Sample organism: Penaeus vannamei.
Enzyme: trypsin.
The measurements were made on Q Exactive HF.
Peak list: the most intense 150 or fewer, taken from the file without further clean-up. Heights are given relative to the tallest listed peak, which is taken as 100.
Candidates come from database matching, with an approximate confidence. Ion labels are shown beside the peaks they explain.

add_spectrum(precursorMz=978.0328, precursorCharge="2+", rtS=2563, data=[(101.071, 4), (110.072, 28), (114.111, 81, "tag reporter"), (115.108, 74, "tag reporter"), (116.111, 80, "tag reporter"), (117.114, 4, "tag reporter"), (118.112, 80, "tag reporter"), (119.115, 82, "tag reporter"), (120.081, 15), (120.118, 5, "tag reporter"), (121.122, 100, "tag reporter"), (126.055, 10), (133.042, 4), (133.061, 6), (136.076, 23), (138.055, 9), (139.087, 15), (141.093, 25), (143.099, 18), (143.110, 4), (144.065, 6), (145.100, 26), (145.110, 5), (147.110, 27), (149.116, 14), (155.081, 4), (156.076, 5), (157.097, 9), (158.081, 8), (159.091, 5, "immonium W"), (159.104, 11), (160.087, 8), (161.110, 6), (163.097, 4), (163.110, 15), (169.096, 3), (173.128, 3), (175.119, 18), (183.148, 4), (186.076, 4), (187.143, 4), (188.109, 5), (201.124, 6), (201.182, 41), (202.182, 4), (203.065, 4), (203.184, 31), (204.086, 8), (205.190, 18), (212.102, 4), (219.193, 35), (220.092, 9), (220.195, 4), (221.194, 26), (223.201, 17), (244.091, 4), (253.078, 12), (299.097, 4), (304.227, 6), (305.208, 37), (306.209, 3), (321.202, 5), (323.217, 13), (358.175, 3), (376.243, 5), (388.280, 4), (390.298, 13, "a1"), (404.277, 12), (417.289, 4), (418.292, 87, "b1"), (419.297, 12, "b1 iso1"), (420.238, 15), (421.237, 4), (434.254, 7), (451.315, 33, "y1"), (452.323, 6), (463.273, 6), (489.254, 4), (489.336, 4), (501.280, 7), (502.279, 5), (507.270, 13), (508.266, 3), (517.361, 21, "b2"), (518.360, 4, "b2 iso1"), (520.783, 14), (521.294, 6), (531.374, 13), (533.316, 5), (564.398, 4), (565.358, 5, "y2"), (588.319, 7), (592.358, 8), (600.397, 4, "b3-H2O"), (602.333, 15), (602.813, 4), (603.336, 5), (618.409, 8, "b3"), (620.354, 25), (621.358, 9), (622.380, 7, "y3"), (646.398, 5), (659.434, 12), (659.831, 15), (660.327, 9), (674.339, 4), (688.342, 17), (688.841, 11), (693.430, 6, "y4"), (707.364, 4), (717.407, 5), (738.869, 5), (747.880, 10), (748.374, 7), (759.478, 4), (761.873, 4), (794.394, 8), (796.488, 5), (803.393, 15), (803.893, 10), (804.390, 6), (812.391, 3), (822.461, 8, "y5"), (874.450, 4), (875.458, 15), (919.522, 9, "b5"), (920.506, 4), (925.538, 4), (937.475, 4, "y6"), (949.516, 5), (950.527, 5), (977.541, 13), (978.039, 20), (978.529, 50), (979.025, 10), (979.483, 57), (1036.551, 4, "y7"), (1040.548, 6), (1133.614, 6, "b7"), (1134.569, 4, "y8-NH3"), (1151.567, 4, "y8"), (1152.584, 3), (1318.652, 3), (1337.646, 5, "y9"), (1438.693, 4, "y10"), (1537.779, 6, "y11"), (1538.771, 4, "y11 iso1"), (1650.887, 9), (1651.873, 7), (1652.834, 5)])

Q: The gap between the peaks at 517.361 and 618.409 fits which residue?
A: Gap of 101.048 observed, consistent with residue mass 101.048 for threonine (T).

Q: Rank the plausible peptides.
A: (+304.21)-IVTWDVDEAGNK(+304.21)
Confidence in the match: confident